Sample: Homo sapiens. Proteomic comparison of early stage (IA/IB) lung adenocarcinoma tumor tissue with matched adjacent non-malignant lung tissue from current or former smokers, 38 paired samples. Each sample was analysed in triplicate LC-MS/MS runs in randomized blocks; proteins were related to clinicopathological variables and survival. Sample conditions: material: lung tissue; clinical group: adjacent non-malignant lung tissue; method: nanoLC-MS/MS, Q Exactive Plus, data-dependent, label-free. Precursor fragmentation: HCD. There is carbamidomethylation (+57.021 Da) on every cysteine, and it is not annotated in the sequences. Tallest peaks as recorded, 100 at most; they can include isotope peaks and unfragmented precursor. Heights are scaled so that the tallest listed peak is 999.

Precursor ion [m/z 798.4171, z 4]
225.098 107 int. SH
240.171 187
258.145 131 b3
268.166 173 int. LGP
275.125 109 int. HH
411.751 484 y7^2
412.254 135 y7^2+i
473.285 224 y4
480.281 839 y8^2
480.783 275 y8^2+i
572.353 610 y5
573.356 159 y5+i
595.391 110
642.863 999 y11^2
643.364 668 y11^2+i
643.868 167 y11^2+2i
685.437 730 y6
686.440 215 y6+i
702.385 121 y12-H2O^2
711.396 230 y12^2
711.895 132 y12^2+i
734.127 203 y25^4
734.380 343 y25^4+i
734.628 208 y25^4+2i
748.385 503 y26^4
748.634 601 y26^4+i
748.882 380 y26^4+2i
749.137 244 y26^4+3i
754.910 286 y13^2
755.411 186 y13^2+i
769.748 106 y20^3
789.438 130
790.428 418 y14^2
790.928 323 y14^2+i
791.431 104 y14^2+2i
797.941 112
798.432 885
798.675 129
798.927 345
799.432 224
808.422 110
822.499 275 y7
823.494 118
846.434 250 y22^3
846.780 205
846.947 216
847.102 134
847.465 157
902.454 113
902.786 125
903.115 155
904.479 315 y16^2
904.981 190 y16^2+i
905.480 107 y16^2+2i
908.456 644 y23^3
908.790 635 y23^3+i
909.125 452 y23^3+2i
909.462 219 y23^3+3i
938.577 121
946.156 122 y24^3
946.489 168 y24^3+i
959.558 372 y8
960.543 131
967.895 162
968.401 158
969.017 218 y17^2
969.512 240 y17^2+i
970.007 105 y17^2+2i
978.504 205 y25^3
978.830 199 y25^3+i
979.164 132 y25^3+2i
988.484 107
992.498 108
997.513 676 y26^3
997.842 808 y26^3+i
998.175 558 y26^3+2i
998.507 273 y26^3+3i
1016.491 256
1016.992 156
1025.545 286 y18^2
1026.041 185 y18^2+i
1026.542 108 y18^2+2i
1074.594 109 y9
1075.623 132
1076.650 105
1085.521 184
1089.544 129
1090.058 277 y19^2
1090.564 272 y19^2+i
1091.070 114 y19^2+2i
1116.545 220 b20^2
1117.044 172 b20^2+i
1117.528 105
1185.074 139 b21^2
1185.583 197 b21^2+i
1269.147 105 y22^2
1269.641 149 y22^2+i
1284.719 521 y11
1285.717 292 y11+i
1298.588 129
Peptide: SLGPIWDDKELEDLASHPLDHHLVQLGR
Est. probability: 99%
Molecular formula: C142H220N40O44 | Precursor mass error: +5.8 ppm | Matched intensity: 79% | Bonds covered: 20 of 27 | Protein: Collagen alpha-6(VI) chain (COL6A6, A6NMZ7) | Residues: 2119-2146 | Taxon: Homo sapiens | Measured neutral mass: 3189.639 Da | Stretches of unproven order: S1-L2, D13-L14, P18-L19, Q25-R28